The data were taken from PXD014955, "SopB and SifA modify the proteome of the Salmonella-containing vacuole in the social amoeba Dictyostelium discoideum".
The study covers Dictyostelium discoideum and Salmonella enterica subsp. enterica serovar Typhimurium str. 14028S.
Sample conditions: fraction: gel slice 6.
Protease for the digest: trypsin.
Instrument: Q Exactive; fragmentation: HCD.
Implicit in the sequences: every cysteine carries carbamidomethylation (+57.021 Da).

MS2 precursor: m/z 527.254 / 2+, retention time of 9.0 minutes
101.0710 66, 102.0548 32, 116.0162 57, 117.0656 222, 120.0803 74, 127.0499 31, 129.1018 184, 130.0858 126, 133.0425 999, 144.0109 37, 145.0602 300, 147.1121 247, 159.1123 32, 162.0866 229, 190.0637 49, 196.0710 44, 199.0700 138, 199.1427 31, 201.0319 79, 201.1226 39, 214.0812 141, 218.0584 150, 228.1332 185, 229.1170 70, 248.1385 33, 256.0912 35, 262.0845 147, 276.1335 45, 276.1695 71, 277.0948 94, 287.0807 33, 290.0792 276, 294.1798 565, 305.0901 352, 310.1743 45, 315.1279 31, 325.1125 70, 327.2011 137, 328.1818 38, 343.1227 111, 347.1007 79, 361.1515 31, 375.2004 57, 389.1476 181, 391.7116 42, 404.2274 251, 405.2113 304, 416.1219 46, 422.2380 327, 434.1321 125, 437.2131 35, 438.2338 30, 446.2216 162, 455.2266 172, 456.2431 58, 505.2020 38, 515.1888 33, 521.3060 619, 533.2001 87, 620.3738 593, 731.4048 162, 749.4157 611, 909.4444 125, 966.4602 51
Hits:
1. SGCEVVQFK: confident, 99%
Molecular formula: C45H72N12O15S | Theoretical neutral mass: 1052.4961 Da | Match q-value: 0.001 | Protein's organism: Dictyostelium discoideum | Observed mass: 1052.493 Da | Order not fixed by the main ion series: none
Identified fragments:
133.0425,Imm-C(cam)
521.3060,y4
749.4157,y6
620.3738,y5
294.1798,y2
305.0901,b3
422.2380,y3
405.2113,y3-NH3
145.0602,b2
290.0792,int. CE
404.2274,y3-H2O
147.1121,y1
117.0656,a2
228.1332,int. VQ
129.1018,y1-H2O
389.1476,int. CEV
455.2266,y7++
446.2216,y7-H2O++
731.4048,y6-H2O
218.0584,int. GC
262.0845,int. CE-CO
327.2011,int. VVQ
130.0858,y1-NH3
909.4444,y7
434.1321,b4
277.0948,a3
533.2001,b5
347.1007,int. GCE
120.0803,Imm-F
276.1695,y2-H2O
229.1170,int. EV
101.0710,Imm-Q
456.2431,int. EVVQ
375.2004,int. VQF
966.4602,y8
190.0637,int. GC-CO
416.1219,b4-H2O
276.1335,int. QF
201.1226,int. EV-CO
505.2020,a5
248.1385,int. QF-CO
515.1888,b5-H2O
287.0807,b3-H2O
102.0548,Imm-E
199.1427,int. VV
127.0499,b2-H2O